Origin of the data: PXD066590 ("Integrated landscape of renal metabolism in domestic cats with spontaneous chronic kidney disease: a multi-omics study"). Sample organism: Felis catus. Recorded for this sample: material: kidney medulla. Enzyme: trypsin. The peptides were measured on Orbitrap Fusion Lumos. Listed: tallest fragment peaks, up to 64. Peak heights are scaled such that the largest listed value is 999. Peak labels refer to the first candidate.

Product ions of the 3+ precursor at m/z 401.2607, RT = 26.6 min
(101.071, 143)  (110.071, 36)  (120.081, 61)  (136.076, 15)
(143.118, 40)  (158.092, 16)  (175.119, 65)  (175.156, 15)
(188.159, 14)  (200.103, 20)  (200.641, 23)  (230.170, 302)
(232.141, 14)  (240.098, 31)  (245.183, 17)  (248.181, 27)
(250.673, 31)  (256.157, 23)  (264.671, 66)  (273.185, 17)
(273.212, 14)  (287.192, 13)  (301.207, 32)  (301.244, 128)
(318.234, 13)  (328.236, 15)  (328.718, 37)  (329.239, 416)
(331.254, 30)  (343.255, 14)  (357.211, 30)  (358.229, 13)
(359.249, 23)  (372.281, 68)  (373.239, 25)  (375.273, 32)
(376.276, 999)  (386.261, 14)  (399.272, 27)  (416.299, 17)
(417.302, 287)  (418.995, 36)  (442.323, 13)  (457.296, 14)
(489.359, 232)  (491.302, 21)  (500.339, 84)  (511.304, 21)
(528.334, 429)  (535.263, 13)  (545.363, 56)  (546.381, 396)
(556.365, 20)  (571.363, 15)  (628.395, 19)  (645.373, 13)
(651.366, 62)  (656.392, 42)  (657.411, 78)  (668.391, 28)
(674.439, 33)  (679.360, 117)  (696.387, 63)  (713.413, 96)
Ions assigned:
y1 +K(+229.16) 376.28
y2 +L 489.36
y2²⁺ 245.18
y3 +G 546.38
y4 +Q 674.44
b1 +(+229.16)-V 329.24
b3 +AQ 528.33
b4 +Q 656.39
b5 +G 713.41
y1-NH3 359.25
y4-NH3 657.41
b3-NH3 511.30
b5-NH3 696.39
a1 301.24
a2 372.28
a3 500.34
a4 628.40
int. AQ 200.10
immonium Q 101.07
cleaved tag 230.17
Best candidate: (+229.16)-VAQQGLK(+229.16) (almost certain)
Error: +0.6 ppm | Backbone bonds with an ion: 5 of 6 | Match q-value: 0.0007 | From protein: Fatty acid synthase (FASN, A0ABI7YDG3)